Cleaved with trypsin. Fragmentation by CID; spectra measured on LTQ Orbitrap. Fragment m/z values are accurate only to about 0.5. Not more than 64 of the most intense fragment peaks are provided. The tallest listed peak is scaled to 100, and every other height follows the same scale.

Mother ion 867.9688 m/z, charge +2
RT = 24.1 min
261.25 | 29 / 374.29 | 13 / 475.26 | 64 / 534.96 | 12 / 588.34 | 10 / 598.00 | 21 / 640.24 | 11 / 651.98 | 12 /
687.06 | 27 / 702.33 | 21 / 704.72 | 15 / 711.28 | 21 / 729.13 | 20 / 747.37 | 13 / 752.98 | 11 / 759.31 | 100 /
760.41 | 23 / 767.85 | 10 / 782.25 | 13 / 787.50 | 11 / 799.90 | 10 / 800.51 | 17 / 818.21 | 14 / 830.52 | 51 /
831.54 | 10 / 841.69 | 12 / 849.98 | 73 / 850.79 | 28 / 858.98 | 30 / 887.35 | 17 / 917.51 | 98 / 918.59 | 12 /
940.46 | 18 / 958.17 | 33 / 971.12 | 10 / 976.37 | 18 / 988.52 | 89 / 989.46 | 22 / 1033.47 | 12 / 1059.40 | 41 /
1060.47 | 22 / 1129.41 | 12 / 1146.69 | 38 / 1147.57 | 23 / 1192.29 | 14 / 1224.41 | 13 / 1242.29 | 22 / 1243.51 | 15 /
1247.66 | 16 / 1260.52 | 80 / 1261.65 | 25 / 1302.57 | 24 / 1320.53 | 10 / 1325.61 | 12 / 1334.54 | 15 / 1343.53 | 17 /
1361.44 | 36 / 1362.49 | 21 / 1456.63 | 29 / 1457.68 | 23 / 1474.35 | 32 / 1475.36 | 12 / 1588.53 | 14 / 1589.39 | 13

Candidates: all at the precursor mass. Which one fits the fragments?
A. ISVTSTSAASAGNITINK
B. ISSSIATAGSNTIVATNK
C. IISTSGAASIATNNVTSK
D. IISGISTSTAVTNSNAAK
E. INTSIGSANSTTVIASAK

A fits best.

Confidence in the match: 0.99
Labelled peaks:
- 261.25: y(2)
- 374.29: y(3)
- 475.26: y(4)
- 588.34: y(5)
- 702.33: y(6)
- 747.37: b(8)
- 759.31: y(7)
- 760.41: y(7) iso1
- 767.85: y(16)^2+
- 800.51: b(9)-18
- 818.21: b(9)
- 830.52: y(8)
- 831.54: y(8) iso1
- 858.98: precursor-18^2+
- 887.35: b(10)-18
- 917.51: y(9)
- 918.59: y(9) iso1
- 976.37: b(11)
- 988.52: y(10)
- 989.46: y(10) iso1
- 1033.47: b(12)
- 1059.40: y(11)
- 1060.47: y(11) iso1
- 1146.69: y(12)
- 1247.66: y(13)
- 1260.52: b(14)
- 1261.65: b(14) iso1
- 1334.54: y(14)
- 1343.53: b(15)-18
- 1361.44: b(15)
- 1362.49: b(15) iso1
- 1456.63: b(16)-18